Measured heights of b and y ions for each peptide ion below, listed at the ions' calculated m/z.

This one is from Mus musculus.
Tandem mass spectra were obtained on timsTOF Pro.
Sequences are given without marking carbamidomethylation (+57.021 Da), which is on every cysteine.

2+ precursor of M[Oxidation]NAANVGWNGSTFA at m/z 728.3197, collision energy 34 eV
333.123,0.50 <b3>
338.171,0.96 <y3>
404.160,0.19 <b4>
425.203,0.46 <y4>
518.203,0.87 <b5>
596.267,0.92 <y6>
617.271,1.00 <b6>
674.293,0.31 <b7>
782.347,0.98 <y7>
839.368,0.29 <y8>
860.372,0.52 <b8>
938.437,0.16 <y9>
974.415,0.31 <b9>
1031.436,0.34 <b10>
1052.480,0.35 <y10>

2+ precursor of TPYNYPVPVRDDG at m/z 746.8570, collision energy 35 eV
476.214,0.60 <b4>
639.277,1.00 <b5>
658.315,0.95 <y6>
757.384,0.60 <y7>
854.437,0.62 <y8>

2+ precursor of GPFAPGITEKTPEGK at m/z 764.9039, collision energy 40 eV
302.150,0.67 <b3>
333.177,0.82 <y3>
430.230,0.78 <y4>
531.277,0.26 <y5>
659.372,1.00 <y6>
889.463,0.60 <y8>
1099.578,0.45 <b11>

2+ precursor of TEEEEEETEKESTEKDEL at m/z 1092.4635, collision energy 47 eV
360.140,0.74 <b3>
489.183,0.63 <b4>
504.266,0.71 <y4>
734.357,1.00 <y6>
821.389,0.52 <y7>
876.310,0.51 <b7>
950.431,0.57 <y8>

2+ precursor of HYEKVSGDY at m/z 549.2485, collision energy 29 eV
297.108,0.40 <y2>
301.130,0.49 <b2>
430.172,0.45 <b3>
441.162,0.40 <y4>
540.230,0.53 <y5>
558.267,0.55 <b4>
657.336,0.32 <b5>
668.325,0.51 <y6>
744.367,0.10 <b6>
797.368,1.00 <y7>
801.389,0.33 <b7>
916.416,0.56 <b8>
960.431,0.38 <y8>

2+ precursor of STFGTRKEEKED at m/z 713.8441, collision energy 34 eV
391.182,1.00 <y3>
393.177,0.49 <b4>
520.225,0.90 <y4>
649.268,0.51 <y5>
778.421,0.76 <b7>
907.463,0.57 <b8>
933.464,0.70 <y7>
1036.506,0.28 <b9>
1091.533,0.74 <y9>

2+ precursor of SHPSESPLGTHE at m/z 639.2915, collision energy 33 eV
322.151,0.93 <b3>
386.167,0.42 <y3>
538.226,0.71 <b5>
556.273,0.60 <y5>
625.258,0.39 <b6>
653.325,0.49 <y6>
740.357,0.83 <y7>
869.400,0.33 <y8>
892.416,0.29 <b9>
956.432,0.62 <y9>
1053.485,1.00 <y10>

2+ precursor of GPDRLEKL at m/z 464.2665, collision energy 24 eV
389.239,0.09 <y3>
426.210,0.16 <b4>
502.324,0.13 <y4>
539.294,0.18 <b5>
658.425,0.11 <y5>
668.336,1.00 <b6>
773.452,0.14 <y6>
796.431,0.27 <b7>
870.504,0.13 <y7>

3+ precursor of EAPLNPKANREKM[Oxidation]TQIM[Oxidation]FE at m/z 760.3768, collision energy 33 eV
295.129,0.95 <y2>
525.267,0.62 <b5>
555.248,1.00 <y4>
674.870,0.75 <b12²⁺>
798.912,0.56 <b14²⁺>
862.941,0.25 <b15²⁺>
877.932,0.69 <y14²⁺>
919.483,0.67 <b16²⁺>
931.390,0.13 <y7>
934.953,0.24 <y15²⁺>
991.495,0.28 <y16²⁺>
993.001,0.77 <b17²⁺>
1040.022,0.84 <y17²⁺>
1075.540,0.61 <y18²⁺>

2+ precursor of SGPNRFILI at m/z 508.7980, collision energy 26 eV
356.156,0.07 <b4>
358.270,0.04 <y3>
512.258,0.16 <b5>
659.326,0.29 <b6>
661.440,0.06 <y5>
772.410,1.00 <b7>
775.482,0.10 <y6>
872.535,0.08 <y7>
885.494,0.30 <b8>
929.557,0.05 <y8>

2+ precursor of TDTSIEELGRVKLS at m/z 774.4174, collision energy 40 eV
318.130,0.38 <b3>
405.162,0.52 <b4>
518.246,0.46 <b5>
602.398,0.26 <y5>
647.288,0.58 <b6>
659.420,1.00 <y6>
772.504,0.85 <y7>
889.415,0.11 <b8>
1030.589,0.53 <y9>
1102.537,0.44 <b10>

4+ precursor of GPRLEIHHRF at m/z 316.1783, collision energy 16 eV
298.656,0.32 <y4²⁺>
311.183,0.23 <b3>
322.187,0.22 <y2>
355.198,0.32 <y5²⁺>
402.230,1.00 <b7²⁺>
419.720,0.35 <y6²⁺>
424.267,0.20 <b4>
459.246,0.26 <y3>
476.262,0.18 <y7²⁺>
553.309,0.21 <b5>
596.305,0.24 <y4>
666.393,0.11 <b6>

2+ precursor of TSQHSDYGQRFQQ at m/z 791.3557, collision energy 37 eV
454.204,0.16 <b4>
541.237,0.84 <b5>
656.263,0.46 <b6>
706.363,0.68 <y5>
763.385,0.79 <y6>
819.327,1.00 <b7>
926.448,0.70 <y7>
1041.475,0.72 <y8>

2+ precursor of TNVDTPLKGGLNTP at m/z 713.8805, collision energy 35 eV
315.166,0.74 <b3>
430.193,0.51 <b4>
531.241,1.00 <b5>
558.288,0.11 <y6>
686.383,0.84 <y7>
741.378,0.69 <b7>
896.520,0.74 <y9>
926.494,0.40 <b9>
983.516,0.72 <b10>
997.568,0.50 <y10>
1096.600,0.92 <b11>